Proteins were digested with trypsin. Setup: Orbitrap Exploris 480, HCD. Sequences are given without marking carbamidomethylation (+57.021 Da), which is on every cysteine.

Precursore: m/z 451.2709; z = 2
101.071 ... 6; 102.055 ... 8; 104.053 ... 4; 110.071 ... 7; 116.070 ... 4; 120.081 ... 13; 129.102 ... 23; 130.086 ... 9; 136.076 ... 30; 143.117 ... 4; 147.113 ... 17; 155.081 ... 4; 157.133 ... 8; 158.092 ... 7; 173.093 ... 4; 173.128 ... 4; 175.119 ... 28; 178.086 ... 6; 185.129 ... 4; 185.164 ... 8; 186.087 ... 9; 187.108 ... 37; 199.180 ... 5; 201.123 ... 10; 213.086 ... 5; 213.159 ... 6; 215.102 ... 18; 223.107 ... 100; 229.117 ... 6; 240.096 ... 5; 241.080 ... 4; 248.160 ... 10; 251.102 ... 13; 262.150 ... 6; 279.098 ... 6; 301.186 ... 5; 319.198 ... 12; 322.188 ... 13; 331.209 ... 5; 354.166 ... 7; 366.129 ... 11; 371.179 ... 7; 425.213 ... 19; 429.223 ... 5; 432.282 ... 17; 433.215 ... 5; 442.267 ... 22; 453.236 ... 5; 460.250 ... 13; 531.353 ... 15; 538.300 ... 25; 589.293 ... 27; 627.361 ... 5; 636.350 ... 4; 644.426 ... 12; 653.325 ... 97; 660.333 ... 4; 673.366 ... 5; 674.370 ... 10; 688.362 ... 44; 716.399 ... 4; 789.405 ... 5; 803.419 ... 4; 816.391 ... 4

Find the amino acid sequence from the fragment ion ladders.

Precursor: m/z 451.2709; charge: 2+; neutral mass: 900.527 Da.

Reading from the C-terminal end, the y series starts at water plus a proton (19.018):
y1 147.113: +128.095 = K
y2 248.160: +101.047 = T
y3 319.198: +71.038 = A
y4 432.282: +113.084 = L/I
y5 531.353: +99.071 = V
From the end of the y ladder to the whole peptide (MH+): 370.18 = residues not identified by this step

Reading, N- to C-terminus: {370.18}VLATK (unresolved stretches are given as masses). Mass does not tell L from I, so L stands for either.

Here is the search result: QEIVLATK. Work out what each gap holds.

370.18: QEI, 370.185 by calculation
Total: 900.528 Da calculated, 900.527 Da from the precursor.

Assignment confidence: 0.99
Identified fragments: y1-H2O = 129.102 | precursor-H2O 2+ = 442.267 | y4 = 432.282 | y1 = 147.113 | y5 = 531.353 | y3 = 319.198 | y2 = 248.160 | y1-NH3 = 130.086 | immonium E = 102.055 | b3-NH3 = 354.166 | a1 = 101.071 | y3-H2O = 301.186 | b2-H2O = 240.096 | b4-NH3 = 453.236 | b2-NH3 = 241.080